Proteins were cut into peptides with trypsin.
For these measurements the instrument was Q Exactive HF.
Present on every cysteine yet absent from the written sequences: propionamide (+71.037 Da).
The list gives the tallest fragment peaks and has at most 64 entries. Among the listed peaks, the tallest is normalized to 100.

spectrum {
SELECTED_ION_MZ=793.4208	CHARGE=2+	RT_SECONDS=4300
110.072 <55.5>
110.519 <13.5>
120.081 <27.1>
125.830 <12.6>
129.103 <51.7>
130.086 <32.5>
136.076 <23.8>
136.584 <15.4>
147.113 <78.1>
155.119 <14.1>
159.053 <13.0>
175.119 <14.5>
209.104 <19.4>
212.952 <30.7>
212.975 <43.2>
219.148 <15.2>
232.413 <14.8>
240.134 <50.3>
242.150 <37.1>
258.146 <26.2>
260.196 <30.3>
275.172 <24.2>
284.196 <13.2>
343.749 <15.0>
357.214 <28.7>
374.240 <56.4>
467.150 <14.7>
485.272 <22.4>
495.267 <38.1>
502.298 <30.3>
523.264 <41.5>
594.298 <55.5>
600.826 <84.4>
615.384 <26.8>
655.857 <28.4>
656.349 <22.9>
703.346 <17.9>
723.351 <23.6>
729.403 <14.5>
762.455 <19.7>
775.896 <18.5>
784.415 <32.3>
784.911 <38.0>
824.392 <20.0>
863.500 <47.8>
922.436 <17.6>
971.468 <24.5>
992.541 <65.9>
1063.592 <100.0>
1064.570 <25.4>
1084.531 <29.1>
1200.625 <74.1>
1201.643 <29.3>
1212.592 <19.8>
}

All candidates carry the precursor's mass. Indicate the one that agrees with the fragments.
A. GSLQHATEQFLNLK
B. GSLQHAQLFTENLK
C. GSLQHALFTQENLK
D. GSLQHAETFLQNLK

Answer: D
Matched b and y ion counts: 13 for A, 11 for B, 11 for C and 19 for D.

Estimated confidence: 0.99
Fragment annotation:
110.072 → immonium H
120.081 → immonium F
129.103 → y1-H2O
130.086 → y1-NH3
147.113 → y1
209.104 → int. HA
240.134 → b3-H2O
242.150 → int. LQ
258.146 → b3
260.196 → y2
357.214 → y3-NH3
374.240 → y3
485.272 → y4-NH3
495.267 → a5
502.298 → y4
523.264 → b5
594.298 → b6
600.826 → y10++
615.384 → y5
655.857 → y11-H2O++
656.349 → y11-NH3++
723.351 → b7
762.455 → y6
784.415 → p-H2O++
784.911 → p-NH3++
824.392 → b8
863.500 → y7
971.468 → b9
992.541 → y8
1063.592 → y9
1084.531 → b10
1200.625 → y10
1212.592 → b11